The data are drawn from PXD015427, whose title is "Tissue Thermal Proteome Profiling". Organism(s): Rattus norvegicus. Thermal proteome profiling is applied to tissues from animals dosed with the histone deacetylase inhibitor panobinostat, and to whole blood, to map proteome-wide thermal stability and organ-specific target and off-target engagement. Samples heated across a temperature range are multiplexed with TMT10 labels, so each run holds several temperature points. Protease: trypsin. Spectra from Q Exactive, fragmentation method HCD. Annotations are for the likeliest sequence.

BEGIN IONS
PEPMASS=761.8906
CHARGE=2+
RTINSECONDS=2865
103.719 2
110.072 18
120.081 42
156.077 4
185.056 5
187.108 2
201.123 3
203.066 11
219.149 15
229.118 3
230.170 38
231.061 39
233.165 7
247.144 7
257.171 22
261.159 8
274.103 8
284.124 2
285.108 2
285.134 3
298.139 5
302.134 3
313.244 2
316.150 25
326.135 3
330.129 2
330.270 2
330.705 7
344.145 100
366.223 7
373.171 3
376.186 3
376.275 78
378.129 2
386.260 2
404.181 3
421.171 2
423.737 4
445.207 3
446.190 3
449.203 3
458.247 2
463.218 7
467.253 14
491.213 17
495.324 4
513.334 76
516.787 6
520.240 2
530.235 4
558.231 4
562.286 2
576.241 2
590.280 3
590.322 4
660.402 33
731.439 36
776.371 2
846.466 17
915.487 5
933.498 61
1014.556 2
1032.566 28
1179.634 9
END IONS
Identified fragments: 344.145 = b3, 376.275 = y1, 513.334 = y2, 933.498 = y6, 120.081 = immonium F, 231.061 = b2, 230.170 = tag ion, 731.439 = y4, 660.402 = y3, 1032.566 = y7, 316.150 = a3, 110.072 = immonium H, 491.213 = b4, 846.466 = y5, 219.149 = int FV-CO, 467.253 = y6^2, 203.066 = a2, 1179.634 = y8, 261.159 = int LF, 274.103 = int SDA, 233.165 = int LF-CO, 247.144 = int FV, 463.218 = a4, 516.787 = y7^2, 915.487 = y6-H2O, 423.737 = y5^2, 590.322 = y8^2, 495.324 = y2-H2O, 302.134 = int VSD, 229.118 = int DL, 285.134 = int FH, 201.123 = int DL-CO, 373.171 = int VSDA, 326.135 = b3-H2O, 590.280 = b5, 449.203 = int FVSD, 376.186 = int DLF, 284.124 = int VSD-H2O, 1014.556 = y7-H2O, 562.286 = a5, 187.108 = int VS, 421.171 = int SDAF, 458.247 = y6-H2O^2
Proposed peptide: DDLFVSDAFHK[TMT6plex] (0.99)
Modified residues: a TMT 6/10/11-plex tag on K11
Molecular formula: C67[13C]4H104N15[15N]O21
Monoisotopic mass: 1521.7666 Da
Intensity explained: 90%
Bond coverage: 9 of 10
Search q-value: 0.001
Precursor neutral mass: 1521.767 Da
Order not fixed by the main ion series: none